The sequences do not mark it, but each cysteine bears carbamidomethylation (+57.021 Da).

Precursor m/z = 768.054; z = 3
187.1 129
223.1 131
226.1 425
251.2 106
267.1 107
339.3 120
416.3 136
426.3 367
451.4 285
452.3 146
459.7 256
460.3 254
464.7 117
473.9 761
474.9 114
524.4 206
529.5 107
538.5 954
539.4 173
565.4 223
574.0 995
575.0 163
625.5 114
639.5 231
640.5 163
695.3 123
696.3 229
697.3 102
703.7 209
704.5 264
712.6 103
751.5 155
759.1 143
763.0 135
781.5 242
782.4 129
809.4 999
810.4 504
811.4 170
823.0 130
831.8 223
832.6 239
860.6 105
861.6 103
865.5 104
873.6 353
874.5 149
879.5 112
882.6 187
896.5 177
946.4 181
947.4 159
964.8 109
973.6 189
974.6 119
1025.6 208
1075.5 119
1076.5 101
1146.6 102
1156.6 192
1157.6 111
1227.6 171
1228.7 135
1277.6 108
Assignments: 226.1 y2 +AK[Label:13C(6)15N(2)], 339.3 y3 +I, 426.3 y4 +S, 896.5 y8, 1025.6 y9 +E, 1156.6 y10 +M, 1227.6 y11 +A, 696.3 b6, 809.4 b7 +I, 946.4 b8 +H, 473.9 b8^2+, 1075.5 b9 +E, 538.5 b9^2+, 1146.6 b10 +A, 574.0 b10^2+, 1277.6 b11 +M, 639.5 b11^2+, 703.7 b12^2+ +E, 831.8 b14^2+ +QQ, 882.6 b15^2+ +T, 751.5 y7-NH3, 879.5 y8-NH3, 823.0 b14-H2O^2+, 873.6 b15-H2O^2+, 973.6 b17-H2O^2+, 697.3 b6 13C, 810.4 b7 13C, 1076.5 b9 13C, 1157.6 y10 13C, 1228.7 y11 13C
Peptide call: EDDR[Label:13C(6)15N(4)]VAIHEAMEQQTISIAK[Label:13C(6)15N(2)]
P(correct): 99%
Modified residues: a heavy SILAC label on R4 and a heavy SILAC label on K20
Formula: C83[13C]12H158N22[15N]6O35S
Intensity explained: 62%
Cleavages seen: 12 of 19
Order not shown by the fragments: E1-A6, A19-K20

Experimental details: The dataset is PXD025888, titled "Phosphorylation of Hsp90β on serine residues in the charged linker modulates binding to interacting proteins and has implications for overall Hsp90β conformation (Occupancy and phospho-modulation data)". The sample originates from Homo sapiens. Spectra were acquired on Orbitrap Fusion. Fragment masses are of low resolution, good to about 0.5 m/z.